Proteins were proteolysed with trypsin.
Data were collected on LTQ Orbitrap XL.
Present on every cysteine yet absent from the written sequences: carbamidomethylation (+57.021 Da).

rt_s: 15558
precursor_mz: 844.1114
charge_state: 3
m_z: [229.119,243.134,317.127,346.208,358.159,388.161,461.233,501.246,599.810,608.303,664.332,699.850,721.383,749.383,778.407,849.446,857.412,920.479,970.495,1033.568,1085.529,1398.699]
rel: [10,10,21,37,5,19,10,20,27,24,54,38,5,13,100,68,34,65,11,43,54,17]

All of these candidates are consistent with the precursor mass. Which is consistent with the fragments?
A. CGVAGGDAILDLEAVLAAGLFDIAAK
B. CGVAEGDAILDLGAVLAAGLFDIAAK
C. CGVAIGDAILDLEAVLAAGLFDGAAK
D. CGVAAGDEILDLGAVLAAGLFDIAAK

The peptide is CGVAIGDAILDLEAVLAAGLFDGAAK (C). Tally of matched b and y ions: 2 for A, 2 for B, 15 for C and 2 for D.

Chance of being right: 99%
Marked peaks:
y8: 778.41
y9: 849.45
y10: 920.48
b11: 1085.53
y11: 1033.57
y4: 346.21
b9: 857.41
y6: 608.30
b3: 317.13
b5: 501.25
b4: 388.16
b14: 1398.70
b10: 970.50
int(LD): 229.12
int(LE): 243.13
y5: 461.23
y7: 721.38
int(DLE): 358.16